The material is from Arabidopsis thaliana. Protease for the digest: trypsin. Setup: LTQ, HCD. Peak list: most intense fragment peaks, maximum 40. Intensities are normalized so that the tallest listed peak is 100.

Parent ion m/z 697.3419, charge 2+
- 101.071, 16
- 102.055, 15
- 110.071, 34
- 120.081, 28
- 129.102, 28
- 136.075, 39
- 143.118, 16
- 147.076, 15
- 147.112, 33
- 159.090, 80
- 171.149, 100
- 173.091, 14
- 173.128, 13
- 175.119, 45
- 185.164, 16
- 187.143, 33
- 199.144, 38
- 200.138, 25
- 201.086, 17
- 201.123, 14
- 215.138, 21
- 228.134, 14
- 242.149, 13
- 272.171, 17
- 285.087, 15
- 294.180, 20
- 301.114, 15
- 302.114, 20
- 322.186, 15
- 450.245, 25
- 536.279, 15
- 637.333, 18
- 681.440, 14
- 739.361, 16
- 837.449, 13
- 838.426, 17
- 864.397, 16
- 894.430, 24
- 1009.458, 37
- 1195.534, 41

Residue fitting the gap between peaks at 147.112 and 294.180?
The gap comes to 147.068. The residue that fits is phenylalanine (F), residue mass 147.068.

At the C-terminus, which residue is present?
Lysine, written K.

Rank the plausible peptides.
VVWDEQTNQFK - secure, 99%

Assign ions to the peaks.
101.071 = imm Q; 102.055 = imm E; 120.081 = imm F; 129.102 = y1-H2O; 147.112 = y1; 159.090 = imm W; 171.149 = a2; 199.144 = b2; 294.180 = y2; 302.114 = internal-WD; 536.279 = y4; 637.333 = y5; 894.430 = y7; 1009.458 = y8; 1195.534 = y9

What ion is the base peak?
The peak at m/z 171.149 is the ion a2, which here means the first 2 residues (VV), charge 1+, minus CO.